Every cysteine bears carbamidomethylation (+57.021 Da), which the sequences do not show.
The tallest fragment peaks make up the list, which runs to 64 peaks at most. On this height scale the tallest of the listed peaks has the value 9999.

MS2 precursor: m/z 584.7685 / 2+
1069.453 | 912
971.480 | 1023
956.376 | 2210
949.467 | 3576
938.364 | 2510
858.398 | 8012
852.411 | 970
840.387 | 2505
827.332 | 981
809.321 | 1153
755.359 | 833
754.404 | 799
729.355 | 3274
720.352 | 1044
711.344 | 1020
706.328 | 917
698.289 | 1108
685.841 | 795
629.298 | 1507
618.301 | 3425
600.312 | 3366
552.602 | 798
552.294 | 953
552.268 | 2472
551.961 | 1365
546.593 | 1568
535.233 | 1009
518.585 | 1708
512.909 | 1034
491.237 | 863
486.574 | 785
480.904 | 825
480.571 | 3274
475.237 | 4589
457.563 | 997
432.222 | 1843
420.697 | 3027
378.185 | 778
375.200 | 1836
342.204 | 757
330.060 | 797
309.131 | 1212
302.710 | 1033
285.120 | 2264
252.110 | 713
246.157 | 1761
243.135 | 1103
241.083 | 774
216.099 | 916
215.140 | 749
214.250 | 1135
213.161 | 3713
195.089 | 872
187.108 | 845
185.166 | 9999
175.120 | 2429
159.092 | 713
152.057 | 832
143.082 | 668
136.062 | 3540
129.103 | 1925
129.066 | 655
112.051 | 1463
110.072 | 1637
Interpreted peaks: 175.120: y1 | 246.157: y2 | 375.200: y3 | 698.289: y6 | 827.332: y7 | 956.376: y8 | 1069.453: y9 | 535.233: y9^2 | 213.161: b2 | 342.204: b3 | 600.312: y6-H3PO4 | 729.355: y7-H3PO4 | 809.321: y7-H2O | 858.398: y8-H3PO4 | 938.364: y8-H2O | 971.480: y9-H3PO4 | 185.166: a2 | 215.140: internal LE-CO | 243.135: internal LE
Shortlist:
1) VLEEGS[Phospho]VEAR (0.99)
Molecular formula: C45H78N13O21P; Precursor error: +4.4 ppm; Matched intensity: 42%; Bond coverage: 7 of 9; Source protein: Coiled-coil domain-containing protein 124 (CCDC124, Q96CT7); Protein positions: 136-145; Order not shown by the fragments: G5-V7

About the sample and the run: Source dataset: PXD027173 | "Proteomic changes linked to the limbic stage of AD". Sample species: Homo sapiens. Digestion: trypsin. The peptide ions were fragmented by HCD; the mass spectrometer was Q Exactive HF.